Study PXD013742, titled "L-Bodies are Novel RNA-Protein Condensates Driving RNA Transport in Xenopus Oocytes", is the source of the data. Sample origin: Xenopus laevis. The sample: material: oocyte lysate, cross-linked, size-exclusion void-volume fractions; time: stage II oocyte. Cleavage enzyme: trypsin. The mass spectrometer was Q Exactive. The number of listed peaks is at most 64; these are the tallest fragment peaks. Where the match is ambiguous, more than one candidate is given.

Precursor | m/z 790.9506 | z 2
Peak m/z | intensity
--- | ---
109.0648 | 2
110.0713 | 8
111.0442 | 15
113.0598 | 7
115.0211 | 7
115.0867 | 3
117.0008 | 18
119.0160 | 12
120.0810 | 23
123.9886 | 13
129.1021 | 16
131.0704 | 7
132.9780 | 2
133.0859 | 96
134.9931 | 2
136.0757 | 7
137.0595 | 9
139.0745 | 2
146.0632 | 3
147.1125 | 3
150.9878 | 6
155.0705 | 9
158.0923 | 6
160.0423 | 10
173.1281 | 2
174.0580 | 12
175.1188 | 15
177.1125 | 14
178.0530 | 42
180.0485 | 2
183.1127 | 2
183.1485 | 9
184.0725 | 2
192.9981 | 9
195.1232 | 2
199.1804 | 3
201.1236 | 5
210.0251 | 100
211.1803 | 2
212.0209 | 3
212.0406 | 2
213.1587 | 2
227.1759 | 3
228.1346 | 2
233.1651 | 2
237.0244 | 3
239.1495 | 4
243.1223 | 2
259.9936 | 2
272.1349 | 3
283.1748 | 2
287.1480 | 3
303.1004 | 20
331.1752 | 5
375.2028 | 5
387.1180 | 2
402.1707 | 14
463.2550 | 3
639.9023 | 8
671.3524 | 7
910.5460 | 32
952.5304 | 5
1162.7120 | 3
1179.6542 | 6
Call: (+42.01)-MEVLRPALINIGGR
ID confidence: confident
Other possibilities: nothing close
PTMs: acetylation on the N-terminus | Theoretical neutral mass: 1579.8868 Da | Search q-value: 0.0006 | From protein: Activating signal cointegrator 1 complex subunit 1 (ascc1.L, A0A1L8FJW1) | Position in protein: 1-14 | Protein's organism: Xenopus laevis | Stretches of unproven order: L4-R5, P6-L8, I9-N10, I11-G13
Interpreted peaks:
146.0632: a(1)
158.0923: y(1)-NH3
174.0580: b(1)
175.1188: y(1)
228.1346: int IGG
272.1349: y(3)-NH3
303.1004: b(2)
402.1707: b(3)
639.9023: y(12)^2+
671.3524: b(5)
910.5460: y(9)
952.5304: b(8)
1162.7120: y(11)-NH3
1179.6542: b(10)